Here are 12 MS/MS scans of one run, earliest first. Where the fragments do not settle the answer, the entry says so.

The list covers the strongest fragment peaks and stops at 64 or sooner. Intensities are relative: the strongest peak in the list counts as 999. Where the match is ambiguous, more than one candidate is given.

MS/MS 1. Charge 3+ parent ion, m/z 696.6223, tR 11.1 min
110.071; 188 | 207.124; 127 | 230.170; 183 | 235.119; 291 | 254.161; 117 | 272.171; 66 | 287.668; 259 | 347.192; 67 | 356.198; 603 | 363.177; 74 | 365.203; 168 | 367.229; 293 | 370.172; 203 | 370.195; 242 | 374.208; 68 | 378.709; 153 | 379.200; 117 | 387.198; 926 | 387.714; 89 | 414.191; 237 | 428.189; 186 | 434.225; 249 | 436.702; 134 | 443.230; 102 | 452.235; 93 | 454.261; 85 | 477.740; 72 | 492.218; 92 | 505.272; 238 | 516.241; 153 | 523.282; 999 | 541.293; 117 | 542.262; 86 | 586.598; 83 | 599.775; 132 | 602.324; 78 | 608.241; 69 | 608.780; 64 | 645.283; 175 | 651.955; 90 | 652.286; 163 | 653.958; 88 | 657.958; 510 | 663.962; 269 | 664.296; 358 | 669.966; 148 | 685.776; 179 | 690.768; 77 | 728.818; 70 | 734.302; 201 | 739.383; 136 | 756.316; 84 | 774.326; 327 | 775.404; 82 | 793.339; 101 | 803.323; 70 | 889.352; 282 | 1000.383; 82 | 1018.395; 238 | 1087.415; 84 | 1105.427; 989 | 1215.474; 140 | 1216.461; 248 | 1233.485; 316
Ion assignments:
387.198 y3 +PRD
516.241 y4 +E
645.283 y5 +E
774.326 y6 +E
889.352 y7 +D
1018.395 y8 +E
1105.427 y9 +S
1233.485 y10 +Q
685.776 y11++ +H
734.302 y12++ +P
367.229 b1 +(tmt)-H
454.261 b2 +S
428.189 b5++ +S(ph)PH
492.218 b6++ +Q
370.172 y3-NH3
756.316 y6-H2O
1000.383 y8-H2O
1087.415 y9-H2O
1215.474 y10-H2O
1216.461 y10-NH3
608.241 y10-H2O++
523.282 b3-H3PO4
379.200 b5-H3PO4++
443.230 b6-H3PO4++
608.780 b9-H3PO4++
663.962 precursor-H3PO4+++
207.124 internal PH-CO
235.119 internal PH
254.161 internal PR
363.177 internal PHQ
110.071 imm. H
230.170 intact tag
664.296 precursor-H3PO4+++ M+1
Assignment: (tmt)-HSS(ph)PHQSEDEEEPRD
Assignment confidence: 98%
Modified residues: a TMT 6/10/11-plex tag on the N-terminus and phosphorylation on S3 | Share of listed intensity explained: 63% | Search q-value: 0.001

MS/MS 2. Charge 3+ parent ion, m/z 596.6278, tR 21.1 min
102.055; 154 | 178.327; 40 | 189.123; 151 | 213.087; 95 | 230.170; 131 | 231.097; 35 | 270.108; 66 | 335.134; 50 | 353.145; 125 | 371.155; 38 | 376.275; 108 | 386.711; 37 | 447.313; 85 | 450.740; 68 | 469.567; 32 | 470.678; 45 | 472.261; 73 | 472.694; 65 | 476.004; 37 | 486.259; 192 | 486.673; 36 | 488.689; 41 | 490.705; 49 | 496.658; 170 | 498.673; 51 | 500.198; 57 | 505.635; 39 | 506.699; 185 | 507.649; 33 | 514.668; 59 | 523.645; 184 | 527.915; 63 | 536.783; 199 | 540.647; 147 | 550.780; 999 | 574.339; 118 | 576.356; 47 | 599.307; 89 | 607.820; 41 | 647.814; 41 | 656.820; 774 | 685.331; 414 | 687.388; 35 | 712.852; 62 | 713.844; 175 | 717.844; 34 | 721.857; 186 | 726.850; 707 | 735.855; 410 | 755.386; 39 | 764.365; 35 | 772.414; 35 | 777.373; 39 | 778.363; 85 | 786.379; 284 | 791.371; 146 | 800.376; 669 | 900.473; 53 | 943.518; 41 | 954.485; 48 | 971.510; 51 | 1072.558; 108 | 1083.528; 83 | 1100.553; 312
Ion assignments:
189.123 y2 +VA
772.414 b4
386.711 b4++
900.473 b5 +Q
450.740 b5++
971.510 b6 +A
486.259 b6++
1100.553 b7 +E
550.780 b7++
599.307 b8++ +P
656.820 b9++ +D
685.331 b10++ +G
735.855 b11++ +T
800.376 b12++ +E
755.386 b4-NH3
954.485 b6-NH3
1083.528 b7-NH3
647.814 b9-H2O++
726.850 b11-H2O++
791.371 b12-H2O++
943.518 a6
1072.558 a7
213.087 internal PD
231.097 internal TE
270.108 internal PDG
371.155 internal PDGT
500.198 internal PDGTE
102.055 imm. E
230.170 intact tag
Assignment: (tmt)-QREEQAEPDGTEVA
Assignment confidence: 99%
Modified residues: a TMT 6/10/11-plex tag on the N-terminus | Share of listed intensity explained: 66% | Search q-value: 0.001

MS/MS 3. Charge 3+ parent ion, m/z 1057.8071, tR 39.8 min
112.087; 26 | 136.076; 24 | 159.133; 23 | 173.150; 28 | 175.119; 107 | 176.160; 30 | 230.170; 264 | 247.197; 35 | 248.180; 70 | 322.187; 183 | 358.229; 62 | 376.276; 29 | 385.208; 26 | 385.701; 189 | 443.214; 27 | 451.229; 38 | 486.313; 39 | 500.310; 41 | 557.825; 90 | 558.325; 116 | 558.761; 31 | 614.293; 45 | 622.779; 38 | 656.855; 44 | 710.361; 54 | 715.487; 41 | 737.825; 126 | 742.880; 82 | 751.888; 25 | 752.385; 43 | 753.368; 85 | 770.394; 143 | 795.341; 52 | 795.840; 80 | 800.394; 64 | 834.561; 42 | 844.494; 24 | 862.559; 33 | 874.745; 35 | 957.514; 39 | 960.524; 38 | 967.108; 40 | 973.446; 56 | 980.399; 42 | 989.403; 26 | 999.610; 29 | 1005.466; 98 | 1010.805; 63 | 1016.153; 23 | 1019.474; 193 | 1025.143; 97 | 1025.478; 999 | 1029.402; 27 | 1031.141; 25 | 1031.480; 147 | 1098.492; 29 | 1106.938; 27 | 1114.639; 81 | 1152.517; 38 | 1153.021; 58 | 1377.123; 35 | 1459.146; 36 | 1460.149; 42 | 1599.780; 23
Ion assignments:
175.119 y1 +R
322.187 y2 +F
451.229 y3 +Q(deam)
770.394 y5 +YR
385.701 y5++
443.214 y6++ +D
622.779 y9++ +ETE
358.229 b1 +(tmt)-Q
715.487 b2 +K(tmt)
862.559 b3 +F
999.610 b4 +H
500.310 b4++
1114.639 b5 +D
557.825 b5++
751.888 b9++
753.368 y5-NH3
1098.492 y8-NH3
980.399 y16-H3PO4++
656.855 b7-H2O++
742.880 b9-H2O++
1599.780 b10-H2O
800.394 b10-H2O++
1152.517 b16-H3PO4++
834.561 a3
1025.143 precursor-H3PO4+++
112.087 imm. R-NH3
136.076 imm. Y
230.170 intact tag
558.325 b5++ M+1
752.385 b9++ M+1
1153.021 b16-H3PO4++ M+1
Assignment: (tmt)-QK(tmt)FHDSEGDDT(ph)EETEDYRQ(deam)FR
Assignment confidence: 90%
Modified residues: a TMT 6/10/11-plex tag on the N-terminus, a TMT 6/10/11-plex tag on K2, phosphorylation on T11 and deamidation on Q19 | Share of listed intensity explained: 45%

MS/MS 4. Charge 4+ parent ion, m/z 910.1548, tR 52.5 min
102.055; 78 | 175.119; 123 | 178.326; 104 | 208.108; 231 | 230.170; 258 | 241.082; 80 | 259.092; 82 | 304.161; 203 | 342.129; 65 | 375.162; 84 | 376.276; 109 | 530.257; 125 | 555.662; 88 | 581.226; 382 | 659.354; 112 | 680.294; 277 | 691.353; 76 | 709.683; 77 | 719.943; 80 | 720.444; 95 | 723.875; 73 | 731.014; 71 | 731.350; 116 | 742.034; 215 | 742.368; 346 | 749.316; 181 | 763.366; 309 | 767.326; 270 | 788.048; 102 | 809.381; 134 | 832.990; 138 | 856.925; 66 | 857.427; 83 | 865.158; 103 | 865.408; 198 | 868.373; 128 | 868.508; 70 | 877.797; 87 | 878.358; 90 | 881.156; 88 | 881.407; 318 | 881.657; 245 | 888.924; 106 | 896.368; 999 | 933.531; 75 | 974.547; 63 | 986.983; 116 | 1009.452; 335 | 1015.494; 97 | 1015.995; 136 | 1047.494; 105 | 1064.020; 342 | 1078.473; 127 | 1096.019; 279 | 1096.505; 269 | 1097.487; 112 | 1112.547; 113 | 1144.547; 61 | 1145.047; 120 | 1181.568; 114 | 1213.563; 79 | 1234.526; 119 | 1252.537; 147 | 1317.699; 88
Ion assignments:
175.119 y1 +R
304.161 y2 +E
530.257 y4 +PE
974.547 y6 +SK(tmt)
691.353 y9++ +PYM(ox)
888.924 y12++ +HQ(deam)E
1047.494 y15++ +GPY
1096.019 y16++ +P
731.014 y16+++
1144.547 y17++ +P
763.366 y17+++
581.226 b3 +(tmt)-C(mmts)SD
680.294 b4 +V
767.326 b5 +S
896.368 b6 +E
1009.452 b7 +L
1317.699 y9-CH4SO
659.354 y9-CH4SO++
856.925 y12-CH4SO++
1015.494 y15-CH4SO++
1064.020 y16-CH4SO++
1112.547 y17-CH4SO++
749.316 b5-H2O
878.358 b6-H2O
1078.473 b8-H2O
1252.537 b10-H3PO4
868.373 a6
241.082 internal Q(deam)E-H2O
259.092 internal Q(deam)E
102.055 imm. E
230.170 intact tag
731.350 y16+++ M+1
857.427 y12-CH4SO++ M+1
1015.995 y15-CH4SO++ M+1
1145.047 y17++ M+1
Assignment: (tmt)-C(mmts)SDVSELSS(ph)SPPGPYHQ(deam)EPYM(ox)SK(tmt)PEER
Assignment confidence: 90%
Modified residues: a TMT 6/10/11-plex tag on the N-terminus, methylthio (MMTS) blocking on C1, phosphorylation on S9, deamidation on Q17, oxidation on M21 and a TMT 6/10/11-plex tag on K23 | Share of listed intensity explained: 61%

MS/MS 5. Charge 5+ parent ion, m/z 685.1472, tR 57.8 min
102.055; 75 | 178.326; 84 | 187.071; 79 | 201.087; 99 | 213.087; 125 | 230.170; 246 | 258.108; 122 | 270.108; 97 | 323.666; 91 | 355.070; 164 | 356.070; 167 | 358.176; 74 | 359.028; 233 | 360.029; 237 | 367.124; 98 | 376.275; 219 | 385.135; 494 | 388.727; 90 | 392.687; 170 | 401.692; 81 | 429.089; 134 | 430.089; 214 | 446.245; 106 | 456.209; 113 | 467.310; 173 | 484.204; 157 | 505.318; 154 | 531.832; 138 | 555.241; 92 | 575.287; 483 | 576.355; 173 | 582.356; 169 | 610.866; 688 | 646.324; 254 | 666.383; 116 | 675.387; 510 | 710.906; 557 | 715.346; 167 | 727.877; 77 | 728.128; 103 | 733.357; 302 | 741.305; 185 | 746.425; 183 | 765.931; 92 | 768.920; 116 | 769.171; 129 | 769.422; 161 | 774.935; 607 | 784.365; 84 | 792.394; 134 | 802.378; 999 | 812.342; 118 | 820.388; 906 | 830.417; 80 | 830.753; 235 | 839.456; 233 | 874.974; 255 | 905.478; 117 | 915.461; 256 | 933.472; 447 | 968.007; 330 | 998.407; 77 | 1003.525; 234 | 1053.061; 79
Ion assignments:
376.275 y1 +K(tmt)
505.318 y2 +E
576.355 y3 +A
467.310 y4++ +K(tmt)
531.832 y5++ +E
582.356 y6++ +T
610.866 y7++ +G
675.387 y8++ +E
710.906 y9++ +A
746.425 y10++ +A
774.935 y11++ +G
839.456 y12++ +E
874.974 y13++ +A
968.007 y15++ +GE
1003.525 y16++ +A
1053.061 y17++ +V
830.417 y21+++
446.245 b2 +(tmt)-SE
575.287 b3 +E
646.324 b4 +A
733.357 b5 +S
820.388 b6 +S
933.472 b7 +L
666.383 y8-H2O++
765.931 y11-H2O++
715.346 b5-H2O
802.378 b6-H2O
915.461 b7-H2O
792.394 a6
905.478 a7
187.071 internal GE
201.087 internal EA
213.087 internal PN(deam)
258.108 internal AGE
270.108 internal PN(deam)G
385.135 internal PN(deam)GD
484.204 internal PN(deam)GDV
555.241 internal PN(deam)GDVA
102.055 imm. E
230.170 intact tag
Assignment: (tmt)-SEEASSLPN(deam)GDVAGEAEGAAEGTEK(tmt)AEK(tmt)
Assignment confidence: 75%
Next best: (tmt)-SEEASSLPNGDVAGEAEGAAEGTEK(tmt)AEK(tmt) selected as M+1, 15%
A deamidated peptide is hard to tell from a heavier isotope of the unmodified one.

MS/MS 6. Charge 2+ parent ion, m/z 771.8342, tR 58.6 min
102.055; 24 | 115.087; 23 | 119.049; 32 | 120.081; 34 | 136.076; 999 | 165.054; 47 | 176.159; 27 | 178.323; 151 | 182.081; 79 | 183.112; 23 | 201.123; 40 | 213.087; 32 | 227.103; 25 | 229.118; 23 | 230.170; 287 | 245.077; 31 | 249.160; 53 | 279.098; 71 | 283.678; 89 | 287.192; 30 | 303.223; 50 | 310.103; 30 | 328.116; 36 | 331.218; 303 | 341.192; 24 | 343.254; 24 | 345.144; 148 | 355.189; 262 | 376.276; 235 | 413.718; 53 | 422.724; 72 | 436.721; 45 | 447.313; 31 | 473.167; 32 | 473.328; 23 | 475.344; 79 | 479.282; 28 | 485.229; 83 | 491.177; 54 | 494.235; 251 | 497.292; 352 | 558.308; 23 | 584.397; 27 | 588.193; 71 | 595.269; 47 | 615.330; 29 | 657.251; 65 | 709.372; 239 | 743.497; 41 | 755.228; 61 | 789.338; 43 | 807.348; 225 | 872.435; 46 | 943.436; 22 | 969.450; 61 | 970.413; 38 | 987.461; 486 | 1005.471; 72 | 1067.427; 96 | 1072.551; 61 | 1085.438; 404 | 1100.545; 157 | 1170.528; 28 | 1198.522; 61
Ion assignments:
182.081 y1 +Y
345.144 y2 +Y
331.218 b1 +(tmt)-T
595.269 b3 +PS(ph)
807.348 b5 +PD
970.413 b6 +Y
1085.438 b7 +D
1198.522 b8 +L
497.292 b3-H3PO4
709.372 b5-H3PO4
789.338 b5-H2O
872.435 b6-H3PO4
987.461 b7-H3PO4
1067.427 b7-H2O
1100.545 b8-H3PO4
303.223 a1
1170.528 a8
201.123 internal DL-CO
213.087 internal PD
229.118 internal DL
279.098 internal DY
491.177 internal PDYD
755.228 internal PS(ph)PDYD
136.076 imm. Y
230.170 intact tag
Assignment: (tmt)-TPS(ph)PDYDLYY
Assignment confidence: 99%
Modified residues: a TMT 6/10/11-plex tag on the N-terminus and phosphorylation on S3 | Share of listed intensity explained: 65% | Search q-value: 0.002

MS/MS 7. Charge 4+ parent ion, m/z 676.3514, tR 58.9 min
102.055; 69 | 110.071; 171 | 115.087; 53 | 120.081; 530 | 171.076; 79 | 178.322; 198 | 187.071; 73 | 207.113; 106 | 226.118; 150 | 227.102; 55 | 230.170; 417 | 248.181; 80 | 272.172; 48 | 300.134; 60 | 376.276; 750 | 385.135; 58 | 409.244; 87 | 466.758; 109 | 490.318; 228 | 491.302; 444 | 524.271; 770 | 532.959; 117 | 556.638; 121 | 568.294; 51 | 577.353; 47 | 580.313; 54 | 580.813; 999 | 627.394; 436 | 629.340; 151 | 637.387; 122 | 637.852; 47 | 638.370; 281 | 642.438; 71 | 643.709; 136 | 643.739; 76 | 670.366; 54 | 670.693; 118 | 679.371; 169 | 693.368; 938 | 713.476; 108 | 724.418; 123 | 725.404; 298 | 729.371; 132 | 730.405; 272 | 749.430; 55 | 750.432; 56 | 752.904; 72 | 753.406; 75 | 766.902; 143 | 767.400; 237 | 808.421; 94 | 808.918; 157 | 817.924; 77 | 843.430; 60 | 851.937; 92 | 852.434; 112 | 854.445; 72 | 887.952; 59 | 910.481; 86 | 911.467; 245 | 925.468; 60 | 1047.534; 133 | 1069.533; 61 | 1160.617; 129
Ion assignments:
376.276 y1 +K(tmt)
491.302 y2 +N(deam)
638.370 y3 +F
725.404 y4 +S
854.445 y5 +E
911.467 y6 +G
1069.533 y8 +SA
409.244 b3++ +(tmt)-DK(tmt)D
466.758 b4++ +D
1047.534 b5 +D
524.271 b5++
1160.617 b6 +L
580.813 b6++
629.340 b7++ +P
693.368 b8++ +Q
766.902 b9++ +F
808.421 b10-H2O++
808.918 b10-NH3++
851.937 b11-H2O++
852.434 b11-NH3++
887.952 b12-NH3++
187.071 internal GE
226.118 internal PQ
102.055 imm. E
120.081 imm. F
230.170 intact tag
767.400 b9++ M+1
Assignment: (tmt)-DK(tmt)DDDLPQFTSAGESFN(deam)K(tmt)
Assignment confidence: 95%
Modified residues: a TMT 6/10/11-plex tag on the N-terminus, a TMT 6/10/11-plex tag on K2, deamidation on N17 and a TMT 6/10/11-plex tag on K18 | Share of listed intensity explained: 66% | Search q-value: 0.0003

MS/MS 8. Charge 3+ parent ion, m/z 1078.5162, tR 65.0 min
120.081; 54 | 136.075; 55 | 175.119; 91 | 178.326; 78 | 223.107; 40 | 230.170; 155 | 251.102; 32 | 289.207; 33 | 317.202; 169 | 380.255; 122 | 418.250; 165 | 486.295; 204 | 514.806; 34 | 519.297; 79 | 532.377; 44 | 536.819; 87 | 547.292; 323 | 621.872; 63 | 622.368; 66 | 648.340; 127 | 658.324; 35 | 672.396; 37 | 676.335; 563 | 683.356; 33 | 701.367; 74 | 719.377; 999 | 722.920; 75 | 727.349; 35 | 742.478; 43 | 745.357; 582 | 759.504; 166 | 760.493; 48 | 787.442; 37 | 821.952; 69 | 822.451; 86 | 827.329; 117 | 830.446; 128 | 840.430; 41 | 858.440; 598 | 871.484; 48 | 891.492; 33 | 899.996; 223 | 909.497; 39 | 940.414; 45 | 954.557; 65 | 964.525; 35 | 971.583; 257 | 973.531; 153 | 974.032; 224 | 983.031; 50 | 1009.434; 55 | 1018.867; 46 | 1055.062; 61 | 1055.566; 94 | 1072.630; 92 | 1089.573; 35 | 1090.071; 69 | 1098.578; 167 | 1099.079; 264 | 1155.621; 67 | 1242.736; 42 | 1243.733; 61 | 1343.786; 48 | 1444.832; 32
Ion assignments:
175.119 y1 +R
532.377 y2 +K(tmt)
759.504 y4 +QV
380.255 y4++
971.583 y6 +PD
486.295 y6++
1072.630 y7 +T
536.819 y7++
1242.736 y9 +GL
621.872 y9++
1343.786 y10 +T
672.396 y10++
1444.832 y11 +T
722.920 y11++
787.442 y12++ +E
317.202 b1 +(tmt)-S
418.250 b2 +T
547.292 b3 +E
676.335 b4 +E
742.478 y4-NH3
954.557 y6-NH3
821.952 y13-H3PO4++
871.484 y14-H3PO4++
899.996 y15-H3PO4++
973.531 y16-H3PO4++
1055.062 y17-H3PO4++
1098.578 y18-H3PO4++
658.324 b4-H2O
289.207 a1
519.297 a3
648.340 a4
223.107 internal SY-CO
251.102 internal SY
120.081 imm. F
136.075 imm. Y
230.170 intact tag
622.368 y9++ M+1
822.451 y13-H3PO4++ M+1
974.032 y16-H3PO4++ M+1
1055.566 y17-H3PO4++ M+1
1099.079 y18-H3PO4++ M+1
1243.733 y9 M+1
Assignment: (tmt)-STEEC(mmts)LSYFGVS(ph)ETTGLTPDQVK(tmt)R selected as M+2
Assignment confidence: 99%
Modified residues: a TMT 6/10/11-plex tag on the N-terminus, methylthio (MMTS) blocking on C5, phosphorylation on S12 and a TMT 6/10/11-plex tag on K23 | Share of listed intensity explained: 60%

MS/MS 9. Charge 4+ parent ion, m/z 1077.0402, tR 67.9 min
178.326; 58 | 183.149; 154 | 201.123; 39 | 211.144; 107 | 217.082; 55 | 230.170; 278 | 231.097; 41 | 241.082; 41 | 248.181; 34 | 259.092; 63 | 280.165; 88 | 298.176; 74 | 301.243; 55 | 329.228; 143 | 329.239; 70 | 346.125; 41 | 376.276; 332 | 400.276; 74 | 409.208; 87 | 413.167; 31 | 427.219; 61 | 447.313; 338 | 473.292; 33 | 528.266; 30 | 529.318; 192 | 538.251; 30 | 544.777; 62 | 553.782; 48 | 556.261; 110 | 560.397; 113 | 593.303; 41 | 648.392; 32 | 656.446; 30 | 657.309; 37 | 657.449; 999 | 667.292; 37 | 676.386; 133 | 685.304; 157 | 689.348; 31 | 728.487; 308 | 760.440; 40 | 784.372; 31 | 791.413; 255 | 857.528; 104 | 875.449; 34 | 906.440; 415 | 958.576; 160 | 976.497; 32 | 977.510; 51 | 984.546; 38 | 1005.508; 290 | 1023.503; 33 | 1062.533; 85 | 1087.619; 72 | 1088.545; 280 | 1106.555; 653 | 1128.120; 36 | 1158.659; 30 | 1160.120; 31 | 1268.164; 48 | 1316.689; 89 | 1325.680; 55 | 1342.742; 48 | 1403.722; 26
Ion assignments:
376.276 y1 +K(tmt)
447.313 y2 +A
560.397 y3 +L
657.449 y4 +P
329.228 y4++
728.487 y5 +A
857.528 y6 +E
958.576 y7 +T
1087.619 y8 +E
1158.659 y9 +A
1342.742 y11 +PS
329.239 b1 +(tmt)-V
400.276 b2 +A
529.318 b3 +E
676.386 b4 +F
791.413 b5 +N(deam)
1160.120 y18-NH3++
301.243 a1
648.392 a4
183.149 internal PL-CO
201.123 internal LS
211.144 internal PL
217.082 internal SE
231.097 internal ET
241.082 internal EE-H2O
259.092 internal EE
280.165 internal PLS-H2O
298.176 internal PLS
346.125 internal SEE
427.219 internal PLSE
473.292 internal K(tmt)D
556.261 internal PLSEE
685.304 internal PLSEEE
230.170 intact tag
Assignment: (tmt)-VAEFN(deam)NVT(ph)PLSEEEVTSVK(tmt)DM(ox)SPSAETEAPLAK(tmt) selected as M+1
Assignment confidence: 85%
Modified residues: a TMT 6/10/11-plex tag on the N-terminus, deamidation on N5, phosphorylation on T8, a TMT 6/10/11-plex tag on K19, oxidation on M21 and a TMT 6/10/11-plex tag on K33 | Share of listed intensity explained: 63%

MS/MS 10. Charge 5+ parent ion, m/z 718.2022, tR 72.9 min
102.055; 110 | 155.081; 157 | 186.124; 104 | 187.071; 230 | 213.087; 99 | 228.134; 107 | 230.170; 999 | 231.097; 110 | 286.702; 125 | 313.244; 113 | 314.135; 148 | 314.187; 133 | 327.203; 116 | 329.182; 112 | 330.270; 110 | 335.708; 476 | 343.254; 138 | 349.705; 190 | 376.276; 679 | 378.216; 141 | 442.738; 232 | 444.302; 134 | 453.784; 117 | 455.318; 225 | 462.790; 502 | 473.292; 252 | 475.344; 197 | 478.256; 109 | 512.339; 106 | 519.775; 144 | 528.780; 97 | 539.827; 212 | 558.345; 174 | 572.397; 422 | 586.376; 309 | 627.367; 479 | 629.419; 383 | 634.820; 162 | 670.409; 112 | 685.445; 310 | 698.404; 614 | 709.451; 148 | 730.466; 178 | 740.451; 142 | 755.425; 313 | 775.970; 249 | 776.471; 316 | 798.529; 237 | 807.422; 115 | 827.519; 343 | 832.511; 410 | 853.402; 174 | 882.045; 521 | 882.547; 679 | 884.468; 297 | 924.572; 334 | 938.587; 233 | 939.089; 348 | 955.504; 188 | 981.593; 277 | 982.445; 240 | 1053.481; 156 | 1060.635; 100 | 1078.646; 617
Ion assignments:
376.276 y1 +K(tmt)
475.344 y2 +V
572.397 y3 +P
286.702 y3++
629.419 y4 +G
730.466 y5 +T
827.519 y6 +P
924.572 y7 +P
462.790 y7++
981.593 y8 +G
1078.646 y9 +P
539.827 y9++
775.970 y11++ +DK(tmt)
832.511 y12++ +L
882.045 y13++ +V
938.587 y14++ +I
343.254 b1 +(tmt)-L
444.302 b2 +T
558.345 b3 +N
853.402 b6 +S(ph)AG
982.445 b7 +E
1053.481 b8 +A
453.784 y7-H2O++
1060.635 y9-H2O
709.451 y10-H2O++
627.367 b4-H3PO4
755.425 b6-H3PO4
884.468 b7-H3PO4
955.504 b8-H3PO4
698.404 precursor-H3PO4^5
155.081 internal PG
187.071 internal GE
213.087 internal TE-H2O
228.134 internal LN
231.097 internal TE
327.203 internal LNV
329.182 internal TLN
455.318 internal K(tmt)P
473.292 internal DK(tmt)
512.339 internal K(tmt)PG
586.376 internal LDK(tmt)
685.445 internal VLDK(tmt)
102.055 imm. E
230.170 intact tag
776.471 y11++ M+1
882.547 y13++ M+1
939.089 y14++ M+1
Assignment: (tmt)-LTNS(ph)AGEATETLNVIVLDK(tmt)PGPPTGPVK(tmt) selected as M+1
Assignment confidence: 85%
Next best: (tmt)-LTNS(ph)AGEATETLN(deam)VIVLDK(tmt)PGPPTGPVK(tmt), 10%
A deamidated peptide is hard to tell from a heavier isotope of the unmodified one.
Modified residues: a TMT 6/10/11-plex tag on the N-terminus, phosphorylation on S4, a TMT 6/10/11-plex tag on K19 and a TMT 6/10/11-plex tag on K28 | Share of listed intensity explained: 83% | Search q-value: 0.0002

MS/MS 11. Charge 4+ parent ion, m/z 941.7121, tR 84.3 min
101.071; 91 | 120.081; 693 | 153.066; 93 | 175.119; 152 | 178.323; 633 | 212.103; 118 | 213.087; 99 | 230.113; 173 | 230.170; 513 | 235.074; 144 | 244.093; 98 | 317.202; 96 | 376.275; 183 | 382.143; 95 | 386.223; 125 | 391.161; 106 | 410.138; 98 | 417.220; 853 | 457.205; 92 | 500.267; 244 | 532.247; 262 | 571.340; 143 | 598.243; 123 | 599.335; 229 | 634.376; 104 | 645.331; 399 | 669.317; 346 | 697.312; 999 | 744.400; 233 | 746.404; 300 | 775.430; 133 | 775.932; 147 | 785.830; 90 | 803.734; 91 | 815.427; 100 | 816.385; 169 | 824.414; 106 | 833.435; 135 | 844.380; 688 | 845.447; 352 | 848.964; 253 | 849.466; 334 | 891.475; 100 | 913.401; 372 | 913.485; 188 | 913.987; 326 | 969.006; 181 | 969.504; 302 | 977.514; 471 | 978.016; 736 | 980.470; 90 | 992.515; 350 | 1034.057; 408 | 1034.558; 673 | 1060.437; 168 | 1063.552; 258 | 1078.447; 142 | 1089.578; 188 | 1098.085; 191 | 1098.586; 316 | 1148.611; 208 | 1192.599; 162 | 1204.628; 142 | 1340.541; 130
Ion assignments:
175.119 y1 +R
417.220 y3 +QN
532.247 y4 +D
645.331 y5 +I
744.400 y6 +V
845.447 y7 +T
992.515 y8 +F
1063.552 y9 +A
1192.599 y10 +E
775.430 y11++ +K(tmt)
848.964 y12++ +F
913.485 y13++ +E
977.514 y14++ +Q
1034.057 y15++ +I
1098.085 y16++ +Q
1148.611 y17++ +T
317.202 b1 +(tmt)-S
598.243 b3 +S(ph)N
697.312 b4 +V
844.380 b5 +F
1078.447 b7 +SM(ox)
1340.541 b9 +FD
969.006 y14-NH3++
1089.578 y16-NH3++
386.223 b2-H3PO4
500.267 b3-H3PO4
599.335 b4-H3PO4
746.404 b5-H3PO4
833.435 b6-H3PO4
913.401 b6-H2O
980.470 b7-H3PO4
1060.437 b7-H2O
669.317 a4
816.385 a5
212.103 internal QT-H2O
230.113 internal QT
235.074 internal SM(ox)
244.093 internal DQ
382.143 internal FSM(ox)
391.161 internal FDQ
410.138 internal M(ox)FD
634.376 internal EFK(tmt)
101.071 imm. Q
120.081 imm. F
230.170 intact tag
775.932 y11++ M+1
849.466 y12++ M+1
913.987 y13++ M+1
969.504 y14-NH3++ M+1
978.016 y14++ M+1
1034.558 y15++ M+1
1098.586 y16++ M+1
Assignment: (tmt)-SS(ph)NVFSM(ox)FDQTQIQEFK(tmt)EAFTVIDQNR
Assignment confidence: 95%
Next best: (tmt)-S(ph)SNVFSM(ox)FDQTQIQEFK(tmt)EAFTVIDQNR, 5%
The peaks do not settle the modification site.
Modified residues: a TMT 6/10/11-plex tag on the N-terminus, phosphorylation on S2, oxidation on M7 and a TMT 6/10/11-plex tag on K17 | Share of listed intensity explained: 89% | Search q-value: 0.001

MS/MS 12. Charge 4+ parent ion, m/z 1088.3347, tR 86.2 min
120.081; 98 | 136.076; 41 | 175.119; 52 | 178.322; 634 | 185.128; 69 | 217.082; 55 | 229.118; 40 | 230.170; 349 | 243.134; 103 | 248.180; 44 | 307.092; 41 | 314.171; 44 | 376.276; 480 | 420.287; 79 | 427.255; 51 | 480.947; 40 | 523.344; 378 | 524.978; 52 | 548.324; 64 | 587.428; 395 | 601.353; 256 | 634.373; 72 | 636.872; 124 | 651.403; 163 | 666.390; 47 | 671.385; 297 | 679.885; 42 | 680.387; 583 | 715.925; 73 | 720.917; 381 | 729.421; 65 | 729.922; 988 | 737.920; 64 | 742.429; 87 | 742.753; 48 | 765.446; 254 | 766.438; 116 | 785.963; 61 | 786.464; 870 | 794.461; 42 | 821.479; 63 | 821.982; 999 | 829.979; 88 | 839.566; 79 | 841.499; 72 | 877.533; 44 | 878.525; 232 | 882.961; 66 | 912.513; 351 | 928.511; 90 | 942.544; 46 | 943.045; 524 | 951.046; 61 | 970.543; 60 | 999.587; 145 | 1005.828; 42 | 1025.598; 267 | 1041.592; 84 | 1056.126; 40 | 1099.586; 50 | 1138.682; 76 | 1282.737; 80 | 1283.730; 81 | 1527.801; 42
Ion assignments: -
Assignment: no peptide assigned

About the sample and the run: The sample is from Mus musculus. Experimental condition: strain: C57BL/6J; material: quadriceps muscle; extract: TiO2 phosphopeptide enrichment (acetyl-lysine flow-through); sex: male; mixed groups: young, aged, aged + Corylin, pooled reference. Protease: trypsin. These spectra were measured on Orbitrap Fusion Lumos.